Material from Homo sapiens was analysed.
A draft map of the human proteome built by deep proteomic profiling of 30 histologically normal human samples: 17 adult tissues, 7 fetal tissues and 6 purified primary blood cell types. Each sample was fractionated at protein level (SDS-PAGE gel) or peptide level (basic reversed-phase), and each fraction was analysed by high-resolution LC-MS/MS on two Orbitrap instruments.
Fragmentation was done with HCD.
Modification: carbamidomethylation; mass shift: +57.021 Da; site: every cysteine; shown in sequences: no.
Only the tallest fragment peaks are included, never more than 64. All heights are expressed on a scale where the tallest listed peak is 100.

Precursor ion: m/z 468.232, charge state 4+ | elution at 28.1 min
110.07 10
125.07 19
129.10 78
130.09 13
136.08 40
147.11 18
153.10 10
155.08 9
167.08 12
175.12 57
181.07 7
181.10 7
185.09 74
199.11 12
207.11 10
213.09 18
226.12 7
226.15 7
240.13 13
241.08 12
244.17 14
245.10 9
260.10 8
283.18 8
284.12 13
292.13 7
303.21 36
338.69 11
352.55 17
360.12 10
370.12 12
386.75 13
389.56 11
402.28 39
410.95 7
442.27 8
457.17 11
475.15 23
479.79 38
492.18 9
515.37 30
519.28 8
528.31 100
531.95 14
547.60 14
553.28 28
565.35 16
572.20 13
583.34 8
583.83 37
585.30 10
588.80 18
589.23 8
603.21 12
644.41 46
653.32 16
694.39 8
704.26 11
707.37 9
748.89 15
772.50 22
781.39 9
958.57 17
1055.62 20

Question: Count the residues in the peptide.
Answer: Residue count: 16.

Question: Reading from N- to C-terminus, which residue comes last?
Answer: That is arginine (R).

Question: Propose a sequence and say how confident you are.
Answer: DPPM(ox)DDQPGEKELVKR
Est. probability: 0.99

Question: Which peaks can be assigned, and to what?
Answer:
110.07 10 ?
125.07 19 ?
129.10 78 ?
130.09 13 ?
136.08 40 ?
147.11 18 ?
153.10 10 ?
155.08 9 PG internal
167.08 12 ?
175.12 57 y(1)
181.07 7 ?
181.10 7 ?
185.09 74 a(2)
199.11 12 ?
207.11 10 ?
213.09 18 b(2)
226.12 7 QP internal
226.15 7 ?
240.13 13 ?
241.08 12 ?
244.17 14 ?
245.10 9 PM(ox) internal
260.10 8 ?
283.18 8 ?
284.12 13 PGE internal
292.13 7 b(3)-H2O
303.21 36 y(2)
338.69 11 ?
352.55 17 y(9)+++
360.12 10 PM(ox)D internal
370.12 12 ?
386.75 13 y(6)++
389.56 11 ?
402.28 39 y(3)
410.95 7 ?
442.27 8 y(7)-H2O++
457.17 11 b(4)
475.15 23 PM(ox)DD internal
479.79 38 y(8)++
492.18 9 ?
515.37 30 y(4)
519.28 8 ?
528.31 100 y(9)++
531.95 14 ?
547.60 14 ?
553.28 28 y(14)+++
565.35 16 ?
572.20 13 b(5)
583.34 8 y(10)-H2O++
583.83 37 y(10)-NH3++
585.30 10 ?
588.80 18 ?
589.23 8 ?
603.21 12 PM(ox)DDQ internal
644.41 46 y(5)
653.32 16 ?
694.39 8 ?
704.26 11 ?
707.37 9 y(12)++
748.89 15 ?
772.50 22 y(6)
781.39 9 ?
958.57 17 y(8)
1055.62 20 y(9)